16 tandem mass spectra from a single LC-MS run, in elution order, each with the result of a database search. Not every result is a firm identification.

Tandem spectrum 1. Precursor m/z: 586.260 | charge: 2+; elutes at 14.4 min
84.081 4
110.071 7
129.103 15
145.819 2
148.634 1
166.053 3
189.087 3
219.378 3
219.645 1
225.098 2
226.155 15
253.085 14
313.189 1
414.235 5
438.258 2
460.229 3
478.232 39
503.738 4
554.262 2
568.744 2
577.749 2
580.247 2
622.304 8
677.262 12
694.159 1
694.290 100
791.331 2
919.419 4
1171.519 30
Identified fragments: nothing assigned
Likeliest peptide: unassigned
Measured neutral mass: 1170.505 Da

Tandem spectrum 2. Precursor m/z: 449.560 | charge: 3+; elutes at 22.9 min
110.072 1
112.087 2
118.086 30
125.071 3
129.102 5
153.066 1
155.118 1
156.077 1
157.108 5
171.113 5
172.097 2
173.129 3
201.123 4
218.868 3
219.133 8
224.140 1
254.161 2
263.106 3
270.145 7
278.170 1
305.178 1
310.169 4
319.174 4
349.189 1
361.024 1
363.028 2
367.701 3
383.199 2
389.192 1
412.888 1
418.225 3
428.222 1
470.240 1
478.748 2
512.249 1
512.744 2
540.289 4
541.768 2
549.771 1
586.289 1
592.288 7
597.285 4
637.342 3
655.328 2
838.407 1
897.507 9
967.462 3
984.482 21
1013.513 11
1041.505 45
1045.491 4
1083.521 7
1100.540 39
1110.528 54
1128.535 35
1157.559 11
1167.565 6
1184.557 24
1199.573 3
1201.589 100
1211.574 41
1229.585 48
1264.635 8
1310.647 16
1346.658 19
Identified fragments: nothing assigned
Likeliest peptide: none found
Measured neutral mass: 1345.658 Da

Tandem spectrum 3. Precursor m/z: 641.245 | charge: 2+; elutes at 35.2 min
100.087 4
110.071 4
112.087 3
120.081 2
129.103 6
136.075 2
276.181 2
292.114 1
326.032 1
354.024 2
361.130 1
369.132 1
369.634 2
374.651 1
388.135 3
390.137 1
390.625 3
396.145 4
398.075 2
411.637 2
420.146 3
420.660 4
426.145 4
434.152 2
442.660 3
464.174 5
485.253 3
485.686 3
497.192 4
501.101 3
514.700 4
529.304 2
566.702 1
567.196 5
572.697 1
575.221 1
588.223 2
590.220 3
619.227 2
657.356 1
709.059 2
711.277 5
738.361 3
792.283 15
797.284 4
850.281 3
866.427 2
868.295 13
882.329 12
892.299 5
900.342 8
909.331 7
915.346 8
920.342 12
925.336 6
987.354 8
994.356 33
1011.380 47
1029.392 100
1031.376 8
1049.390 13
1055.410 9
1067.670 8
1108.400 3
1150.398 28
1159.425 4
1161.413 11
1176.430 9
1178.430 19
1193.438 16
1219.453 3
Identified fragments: nothing assigned
Likeliest peptide: no peptide assigned
Measured neutral mass: 1280.475 Da

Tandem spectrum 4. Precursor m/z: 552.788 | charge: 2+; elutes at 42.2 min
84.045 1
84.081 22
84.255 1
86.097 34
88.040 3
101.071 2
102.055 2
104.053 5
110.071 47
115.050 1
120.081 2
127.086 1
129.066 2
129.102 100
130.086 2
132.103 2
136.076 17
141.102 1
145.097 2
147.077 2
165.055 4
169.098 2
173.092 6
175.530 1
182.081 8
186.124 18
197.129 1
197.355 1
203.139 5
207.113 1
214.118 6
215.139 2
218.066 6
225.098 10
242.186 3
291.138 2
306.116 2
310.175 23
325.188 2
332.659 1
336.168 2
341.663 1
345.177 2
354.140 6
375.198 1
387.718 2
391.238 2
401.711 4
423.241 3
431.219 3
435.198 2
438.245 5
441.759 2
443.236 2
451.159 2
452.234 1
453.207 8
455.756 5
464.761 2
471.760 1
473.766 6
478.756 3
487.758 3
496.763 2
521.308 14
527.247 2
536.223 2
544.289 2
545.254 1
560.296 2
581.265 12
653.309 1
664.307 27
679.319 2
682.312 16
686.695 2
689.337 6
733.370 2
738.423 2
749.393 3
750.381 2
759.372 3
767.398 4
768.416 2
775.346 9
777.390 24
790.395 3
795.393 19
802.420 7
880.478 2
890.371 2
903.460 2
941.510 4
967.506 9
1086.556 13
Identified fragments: nothing assigned
Likeliest peptide: no reliable match
Measured neutral mass: 1103.561 Da

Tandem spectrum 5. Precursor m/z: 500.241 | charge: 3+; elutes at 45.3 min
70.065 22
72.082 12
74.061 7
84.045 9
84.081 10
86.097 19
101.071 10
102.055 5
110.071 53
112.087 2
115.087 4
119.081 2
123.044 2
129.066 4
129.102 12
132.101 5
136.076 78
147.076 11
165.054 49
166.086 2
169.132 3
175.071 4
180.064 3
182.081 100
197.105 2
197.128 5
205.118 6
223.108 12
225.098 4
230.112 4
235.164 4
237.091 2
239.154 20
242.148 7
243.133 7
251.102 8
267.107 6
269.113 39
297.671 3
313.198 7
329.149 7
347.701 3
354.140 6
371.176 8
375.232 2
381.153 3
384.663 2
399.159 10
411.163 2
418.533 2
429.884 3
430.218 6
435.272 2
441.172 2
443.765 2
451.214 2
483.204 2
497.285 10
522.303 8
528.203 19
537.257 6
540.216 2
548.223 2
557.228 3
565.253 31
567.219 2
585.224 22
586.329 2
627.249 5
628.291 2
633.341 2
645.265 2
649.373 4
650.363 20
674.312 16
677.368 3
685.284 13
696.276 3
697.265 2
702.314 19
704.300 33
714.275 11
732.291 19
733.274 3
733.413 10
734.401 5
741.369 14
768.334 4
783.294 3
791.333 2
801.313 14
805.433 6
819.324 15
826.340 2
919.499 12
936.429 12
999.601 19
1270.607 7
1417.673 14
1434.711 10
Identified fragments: nothing assigned
Likeliest peptide: not identified
Measured neutral mass: 1497.701 Da

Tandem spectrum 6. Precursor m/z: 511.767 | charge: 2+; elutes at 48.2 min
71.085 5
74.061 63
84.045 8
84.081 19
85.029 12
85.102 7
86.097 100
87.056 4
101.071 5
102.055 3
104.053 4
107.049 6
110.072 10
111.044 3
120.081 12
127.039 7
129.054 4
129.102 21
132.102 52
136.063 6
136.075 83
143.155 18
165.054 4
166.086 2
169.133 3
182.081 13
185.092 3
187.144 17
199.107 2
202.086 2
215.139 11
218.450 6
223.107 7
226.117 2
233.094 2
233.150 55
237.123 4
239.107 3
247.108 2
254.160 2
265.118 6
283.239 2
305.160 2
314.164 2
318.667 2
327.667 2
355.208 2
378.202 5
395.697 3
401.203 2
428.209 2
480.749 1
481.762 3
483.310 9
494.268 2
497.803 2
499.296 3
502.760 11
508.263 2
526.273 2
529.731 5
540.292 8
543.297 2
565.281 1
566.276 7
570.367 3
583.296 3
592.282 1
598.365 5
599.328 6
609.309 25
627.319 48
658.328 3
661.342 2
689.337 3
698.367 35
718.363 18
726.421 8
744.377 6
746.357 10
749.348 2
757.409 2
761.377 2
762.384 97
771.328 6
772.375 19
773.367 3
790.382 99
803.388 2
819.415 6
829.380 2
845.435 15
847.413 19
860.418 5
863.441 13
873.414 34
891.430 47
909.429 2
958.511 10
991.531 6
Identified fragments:
- y1 +I, 132.102
- y2 +T, 233.150
- b2 +TP, 199.107
- b3 +R, 355.208
- b6 +GAG, 540.292
- b7 +S, 627.319
- b7²⁺, 314.164
- b8 +Y, 790.382
- b8²⁺, 395.697
- b9 +T, 891.430
- y2-H2O, 215.139
- y3-H2O, 378.202
- b7-H2O, 609.309
- b7-H2O²⁺, 305.160
- b8-H2O, 772.375
- b9-H2O, 873.414
- a1, 74.061
- a7, 599.328
- a8, 762.384
- a9, 863.441
- p-H2O²⁺, 502.760
- YT-CO internal, 237.123
- YT-H2O internal, 247.108
- PR internal, 254.160
- YT internal, 265.118
- PRGAGS internal, 526.273
- imm. L/I, 86.097
- imm. Y, 136.075
Likeliest peptide: TPRGAGSYTI - highly likely, 95%
Theoretical neutral mass: 1021.5193 Da | Measured neutral mass: 1021.519 Da | Order not fixed by the main ion series: T1-P2, G4-G6

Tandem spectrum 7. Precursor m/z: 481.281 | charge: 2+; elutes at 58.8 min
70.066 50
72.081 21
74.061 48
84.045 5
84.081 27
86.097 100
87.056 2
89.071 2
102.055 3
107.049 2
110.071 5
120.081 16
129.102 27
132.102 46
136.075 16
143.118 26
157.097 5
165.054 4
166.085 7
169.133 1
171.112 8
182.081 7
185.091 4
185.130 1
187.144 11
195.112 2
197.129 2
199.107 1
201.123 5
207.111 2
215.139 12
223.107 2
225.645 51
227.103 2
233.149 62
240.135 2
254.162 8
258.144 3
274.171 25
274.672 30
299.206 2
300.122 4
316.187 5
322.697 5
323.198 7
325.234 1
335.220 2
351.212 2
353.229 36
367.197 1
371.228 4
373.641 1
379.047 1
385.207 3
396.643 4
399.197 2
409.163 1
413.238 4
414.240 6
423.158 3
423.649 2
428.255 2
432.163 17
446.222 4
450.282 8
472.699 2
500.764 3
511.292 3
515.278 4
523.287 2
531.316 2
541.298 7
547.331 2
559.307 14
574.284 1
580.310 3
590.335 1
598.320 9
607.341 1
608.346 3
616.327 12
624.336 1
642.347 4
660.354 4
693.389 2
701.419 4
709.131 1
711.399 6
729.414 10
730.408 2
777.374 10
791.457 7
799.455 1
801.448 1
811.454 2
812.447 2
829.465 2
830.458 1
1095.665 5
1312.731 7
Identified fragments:
- y1 +L, 132.102
- y2 +T, 233.149
- y7, 791.457
- b2 +AV, 171.112
- b3 +K, 299.206
- b4 +E, 428.255
- b5 +S, 515.278
- b5²⁺, 258.144
- b6 +T, 616.327
- b7 +I, 729.414
- b8 +T, 830.458
- y2-H2O, 215.139
- b6-H2O, 598.320
- b7-H2O, 711.399
- b8-H2O, 812.447
- a2, 143.118
- a7, 701.419
- KEST internal, 446.222
- imm. V, 72.081
- imm. T, 74.061
- imm. E-H2O, 84.045
- imm. K-NH3, 84.081
- imm. L/I, 86.097
- imm. E, 102.055
Likeliest peptide: AVKESTITL - highly likely, 95%
Theoretical neutral mass: 960.5492 Da | Measured neutral mass: 960.547 Da | Order not fixed by the main ion series: A1-V2
Probable co-eluting peptide: RPVPPPPSL [z=2] - b2 254.162, y3 316.187, b3 353.229, y4 413.238, b4 450.282, b5 547.331, y6 607.341

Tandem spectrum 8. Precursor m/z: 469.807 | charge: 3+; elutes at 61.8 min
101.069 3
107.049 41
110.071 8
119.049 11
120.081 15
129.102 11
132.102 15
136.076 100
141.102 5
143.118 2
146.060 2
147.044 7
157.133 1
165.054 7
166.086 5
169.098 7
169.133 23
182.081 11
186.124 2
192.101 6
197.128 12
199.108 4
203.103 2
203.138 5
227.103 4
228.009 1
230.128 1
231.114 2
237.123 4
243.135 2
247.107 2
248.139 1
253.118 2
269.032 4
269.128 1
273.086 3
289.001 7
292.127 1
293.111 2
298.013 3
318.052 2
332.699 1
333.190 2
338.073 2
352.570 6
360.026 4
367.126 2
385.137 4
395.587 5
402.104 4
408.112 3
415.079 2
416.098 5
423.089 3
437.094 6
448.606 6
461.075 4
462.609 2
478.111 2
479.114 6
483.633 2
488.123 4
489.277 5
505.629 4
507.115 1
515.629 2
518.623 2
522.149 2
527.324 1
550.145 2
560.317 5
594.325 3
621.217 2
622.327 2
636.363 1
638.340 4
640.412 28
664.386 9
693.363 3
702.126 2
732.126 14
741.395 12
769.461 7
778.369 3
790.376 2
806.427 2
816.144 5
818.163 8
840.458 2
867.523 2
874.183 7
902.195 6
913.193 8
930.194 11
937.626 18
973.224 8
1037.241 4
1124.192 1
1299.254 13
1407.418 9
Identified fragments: nothing assigned
Likeliest peptide: unidentified
Measured neutral mass: 1406.399 Da

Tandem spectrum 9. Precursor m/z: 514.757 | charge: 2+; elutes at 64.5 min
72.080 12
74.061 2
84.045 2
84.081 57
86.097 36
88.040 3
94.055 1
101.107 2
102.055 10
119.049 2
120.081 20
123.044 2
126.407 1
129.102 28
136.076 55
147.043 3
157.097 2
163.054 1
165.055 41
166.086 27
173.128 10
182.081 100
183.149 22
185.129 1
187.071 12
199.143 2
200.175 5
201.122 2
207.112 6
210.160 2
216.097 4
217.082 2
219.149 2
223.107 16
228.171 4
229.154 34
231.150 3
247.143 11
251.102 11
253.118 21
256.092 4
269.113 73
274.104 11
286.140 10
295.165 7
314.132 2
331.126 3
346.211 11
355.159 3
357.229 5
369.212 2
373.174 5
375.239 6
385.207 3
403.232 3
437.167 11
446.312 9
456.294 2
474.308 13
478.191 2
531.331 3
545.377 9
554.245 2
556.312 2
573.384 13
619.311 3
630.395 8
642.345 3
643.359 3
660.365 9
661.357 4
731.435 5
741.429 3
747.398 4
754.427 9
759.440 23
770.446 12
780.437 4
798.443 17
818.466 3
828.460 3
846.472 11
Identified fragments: nothing assigned
Likeliest peptide: no reliable match
Measured neutral mass: 1027.499 Da
Seems to contain ions of: KVFVVGESY [z=2] - y1 182.081, b2 228.171, y2 269.113, b3 375.239, b4 474.308, y5 554.245, b6 630.395, b7 759.440, b8 846.472

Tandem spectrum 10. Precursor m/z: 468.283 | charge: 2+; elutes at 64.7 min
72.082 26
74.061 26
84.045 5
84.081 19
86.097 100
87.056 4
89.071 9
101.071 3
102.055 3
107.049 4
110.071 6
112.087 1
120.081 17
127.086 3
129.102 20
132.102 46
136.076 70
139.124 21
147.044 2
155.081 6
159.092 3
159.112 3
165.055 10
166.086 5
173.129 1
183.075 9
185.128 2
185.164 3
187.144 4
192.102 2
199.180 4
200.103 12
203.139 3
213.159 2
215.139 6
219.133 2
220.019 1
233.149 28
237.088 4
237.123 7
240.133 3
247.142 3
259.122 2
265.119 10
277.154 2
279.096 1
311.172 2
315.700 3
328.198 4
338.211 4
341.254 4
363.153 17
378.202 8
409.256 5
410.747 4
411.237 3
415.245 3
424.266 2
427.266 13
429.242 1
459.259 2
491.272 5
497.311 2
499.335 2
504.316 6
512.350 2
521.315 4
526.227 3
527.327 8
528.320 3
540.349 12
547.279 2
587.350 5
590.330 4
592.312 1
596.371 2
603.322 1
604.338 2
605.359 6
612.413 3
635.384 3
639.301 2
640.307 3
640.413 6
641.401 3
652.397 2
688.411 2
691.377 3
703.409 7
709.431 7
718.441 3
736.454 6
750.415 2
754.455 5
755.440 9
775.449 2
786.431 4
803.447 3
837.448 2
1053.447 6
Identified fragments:
- y1 +L, 132.102
- y2 +T, 233.149
- y6, 736.454
- b2 +AQ, 200.103
- b3 +K, 328.198
- b4 +V, 427.266
- b5 +I, 540.349
- b6 +Y, 703.409
- y2-H2O, 215.139
- y3-H2O, 378.202
- y6-H2O, 718.441
- b2-NH3, 183.075
- b3-NH3, 311.172
- b4-H2O, 409.256
- VI-CO internal, 185.164
- VI internal, 213.159
- YT-CO internal, 237.123
- YT internal, 265.119
- IY internal, 277.154
- KVI internal, 341.254
- KVIY internal, 504.316
- imm. V, 72.082
- imm. T, 74.061
- imm. Q-NH3, 84.045
- imm. K-NH3, 84.081
- imm. L/I, 86.097
- imm. Q, 101.071
- imm. Y, 136.076
Likeliest peptide: AQKVIYTL - highly likely, 95%
Theoretical neutral mass: 934.5488 Da | Measured neutral mass: 934.551 Da | Order not fixed by the main ion series: A1-Q2

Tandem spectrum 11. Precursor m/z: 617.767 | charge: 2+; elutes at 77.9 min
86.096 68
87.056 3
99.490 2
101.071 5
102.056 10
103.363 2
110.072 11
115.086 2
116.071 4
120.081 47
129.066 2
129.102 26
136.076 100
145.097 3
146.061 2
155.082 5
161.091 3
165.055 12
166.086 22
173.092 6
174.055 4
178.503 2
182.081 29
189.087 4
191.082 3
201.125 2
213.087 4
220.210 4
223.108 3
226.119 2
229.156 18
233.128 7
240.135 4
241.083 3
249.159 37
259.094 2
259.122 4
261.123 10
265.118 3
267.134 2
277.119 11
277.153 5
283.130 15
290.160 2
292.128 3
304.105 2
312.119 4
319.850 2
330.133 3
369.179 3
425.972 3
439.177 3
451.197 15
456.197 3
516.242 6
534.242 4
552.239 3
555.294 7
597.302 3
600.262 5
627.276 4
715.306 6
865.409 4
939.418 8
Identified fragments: nothing assigned
Likeliest peptide: no confident match
Measured neutral mass: 1233.519 Da

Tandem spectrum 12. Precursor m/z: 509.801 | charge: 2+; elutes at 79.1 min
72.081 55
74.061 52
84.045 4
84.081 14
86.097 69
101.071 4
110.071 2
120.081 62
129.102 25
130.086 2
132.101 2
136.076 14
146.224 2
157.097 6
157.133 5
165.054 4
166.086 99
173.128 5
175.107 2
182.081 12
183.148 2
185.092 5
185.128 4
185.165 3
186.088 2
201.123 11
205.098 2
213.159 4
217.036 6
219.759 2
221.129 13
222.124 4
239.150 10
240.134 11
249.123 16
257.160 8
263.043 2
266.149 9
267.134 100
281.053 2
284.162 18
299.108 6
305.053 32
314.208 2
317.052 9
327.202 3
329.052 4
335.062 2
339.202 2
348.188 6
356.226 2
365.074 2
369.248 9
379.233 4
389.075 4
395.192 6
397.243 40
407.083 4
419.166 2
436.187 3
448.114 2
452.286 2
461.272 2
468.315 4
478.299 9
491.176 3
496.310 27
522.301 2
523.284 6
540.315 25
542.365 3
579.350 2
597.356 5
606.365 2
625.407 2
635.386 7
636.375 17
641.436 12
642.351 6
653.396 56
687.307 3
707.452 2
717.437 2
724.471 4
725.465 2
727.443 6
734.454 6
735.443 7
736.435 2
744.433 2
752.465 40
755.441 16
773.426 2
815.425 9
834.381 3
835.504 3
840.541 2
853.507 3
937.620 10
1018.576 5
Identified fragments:
- y1 +F, 166.086
- y2 +T, 267.134
- b2 +KQ, 257.160
- b4²⁺ +PS, 221.129
- b5 +V, 540.315
- b6 +L, 653.396
- b6²⁺, 327.202
- b7 +V, 752.465
- b8 +T, 853.507
- y2-H2O, 249.123
- y3-H2O, 348.188
- y4-H2O, 461.272
- y7-H2O, 744.433
- b2-H2O, 239.150
- b2-NH3, 240.134
- b5-H2O, 522.301
- b5-NH3, 523.284
- b6-H2O, 635.386
- b6-NH3, 636.375
- b7-H2O, 734.454
- b7-NH3, 735.443
- b8-H2O, 835.504
- a6, 625.407
- a7, 724.471
- PS-CO internal, 157.097
- VT-CO internal, 173.128
- PS internal, 185.092
- VL-CO internal, 185.165
- VT internal, 201.123
- VL internal, 213.159
- PSV-H2O internal, 266.149
- PSV internal, 284.162
- LVT internal, 314.208
- PSVL internal, 397.243
- PSVLV internal, 496.310
- PSVLVT internal, 597.356
- imm. V, 72.081
- imm. T, 74.061
- imm. Q-NH3, 84.045
- imm. K-NH3, 84.081
- imm. L/I, 86.097
- imm. Q, 101.071
- imm. F, 120.081
Likeliest peptide: KQPSVLVTF - highly likely, 95%
Theoretical neutral mass: 1017.5859 Da | Measured neutral mass: 1017.587 Da | Order not fixed by the main ion series: K1-Q2, P3-S4

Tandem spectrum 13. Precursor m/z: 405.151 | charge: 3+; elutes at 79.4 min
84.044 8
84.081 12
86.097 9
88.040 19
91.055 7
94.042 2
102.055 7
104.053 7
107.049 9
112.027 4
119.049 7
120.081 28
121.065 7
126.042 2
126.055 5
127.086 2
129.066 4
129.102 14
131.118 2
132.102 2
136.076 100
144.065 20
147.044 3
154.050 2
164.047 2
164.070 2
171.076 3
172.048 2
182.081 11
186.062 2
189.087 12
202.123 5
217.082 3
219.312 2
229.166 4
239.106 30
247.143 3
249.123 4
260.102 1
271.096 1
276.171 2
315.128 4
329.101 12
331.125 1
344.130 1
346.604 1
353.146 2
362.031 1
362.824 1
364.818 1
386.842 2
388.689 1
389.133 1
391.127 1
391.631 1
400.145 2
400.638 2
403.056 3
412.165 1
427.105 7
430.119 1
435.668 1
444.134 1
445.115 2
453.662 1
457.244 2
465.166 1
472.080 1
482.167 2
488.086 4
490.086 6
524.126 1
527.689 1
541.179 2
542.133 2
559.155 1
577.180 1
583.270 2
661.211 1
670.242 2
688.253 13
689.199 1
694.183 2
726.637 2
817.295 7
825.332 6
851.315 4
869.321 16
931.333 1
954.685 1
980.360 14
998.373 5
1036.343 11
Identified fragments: nothing assigned
Likeliest peptide: no reliable match
Measured neutral mass: 1212.431 Da

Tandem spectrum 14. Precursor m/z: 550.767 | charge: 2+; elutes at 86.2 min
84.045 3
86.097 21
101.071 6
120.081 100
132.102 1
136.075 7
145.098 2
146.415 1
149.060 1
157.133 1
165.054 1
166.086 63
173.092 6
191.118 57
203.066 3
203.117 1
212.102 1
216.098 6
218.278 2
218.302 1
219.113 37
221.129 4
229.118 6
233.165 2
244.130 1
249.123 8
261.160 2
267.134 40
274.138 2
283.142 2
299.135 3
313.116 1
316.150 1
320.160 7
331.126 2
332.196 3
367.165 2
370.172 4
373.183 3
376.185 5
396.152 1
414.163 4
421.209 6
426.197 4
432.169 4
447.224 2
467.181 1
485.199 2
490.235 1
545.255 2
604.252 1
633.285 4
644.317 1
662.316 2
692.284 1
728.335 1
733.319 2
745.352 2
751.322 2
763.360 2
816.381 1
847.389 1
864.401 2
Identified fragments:
- y1 +F, 166.086
- y2 +T, 267.134
- b2 +AF, 219.113
- b3 +L, 332.196
- b4 +D, 447.224
- b6 +SQ, 662.316
- b7 +T, 763.360
- y2-H2O, 249.123
- y3-H2O, 320.160
- y4-H2O, 421.209
- y7-H2O, 751.322
- y8-H2O, 864.401
- b7-H2O, 745.352
- b8-H2O, 816.381
- a2, 191.118
- TA-CO internal, 145.098
- TA internal, 173.092
- DS internal, 203.066
- SQ internal, 216.098
- LD internal, 229.118
- FL-CO internal, 233.165
- FL internal, 261.160
- TAT internal, 274.138
- DSQ-H2O internal, 313.116
- LDS internal, 316.150
- DSQ internal, 331.126
- FLD internal, 376.185
- DSQT internal, 432.169
- imm. Q-NH3, 84.045
- imm. L/I, 86.097
- imm. Q, 101.071
- imm. F, 120.081
Likeliest peptide: AFLDSQTATF - almost certain, 98%
Theoretical neutral mass: 1099.5186 Da | Measured neutral mass: 1099.519 Da | Order not fixed by the main ion series: A1-F2, S5-Q6

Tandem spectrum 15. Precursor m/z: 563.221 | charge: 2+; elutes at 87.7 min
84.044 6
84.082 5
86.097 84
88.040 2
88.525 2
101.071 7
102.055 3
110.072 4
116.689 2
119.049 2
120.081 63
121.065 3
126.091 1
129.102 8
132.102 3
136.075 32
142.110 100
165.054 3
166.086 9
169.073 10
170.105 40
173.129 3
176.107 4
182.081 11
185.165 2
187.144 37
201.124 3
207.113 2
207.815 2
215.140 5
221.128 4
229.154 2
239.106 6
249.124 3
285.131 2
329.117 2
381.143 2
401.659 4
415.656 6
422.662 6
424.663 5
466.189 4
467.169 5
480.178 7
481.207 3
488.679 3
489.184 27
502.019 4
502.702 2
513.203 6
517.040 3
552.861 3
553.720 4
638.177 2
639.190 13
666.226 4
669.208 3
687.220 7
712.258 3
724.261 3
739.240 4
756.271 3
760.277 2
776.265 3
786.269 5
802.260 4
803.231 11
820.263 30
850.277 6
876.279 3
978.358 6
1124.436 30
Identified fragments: nothing assigned
Likeliest peptide: unassigned
Measured neutral mass: 1124.427 Da

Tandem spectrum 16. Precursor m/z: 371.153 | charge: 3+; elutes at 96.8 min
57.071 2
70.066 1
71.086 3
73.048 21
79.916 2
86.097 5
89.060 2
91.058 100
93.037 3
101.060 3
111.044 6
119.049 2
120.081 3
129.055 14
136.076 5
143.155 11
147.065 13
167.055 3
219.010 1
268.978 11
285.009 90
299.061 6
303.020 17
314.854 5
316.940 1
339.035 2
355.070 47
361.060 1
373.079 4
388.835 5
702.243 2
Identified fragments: nothing assigned
Likeliest peptide: no reliable match
Measured neutral mass: 1110.437 Da

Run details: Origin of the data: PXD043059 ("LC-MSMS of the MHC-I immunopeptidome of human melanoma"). The sample is from Homo sapiens. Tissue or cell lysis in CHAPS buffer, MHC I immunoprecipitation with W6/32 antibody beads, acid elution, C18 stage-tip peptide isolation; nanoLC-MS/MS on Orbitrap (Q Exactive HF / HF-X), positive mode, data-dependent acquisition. The sample: extract: MHC class I immunoprecipitated peptides. Which protease was used? None; the peptides were measured undigested.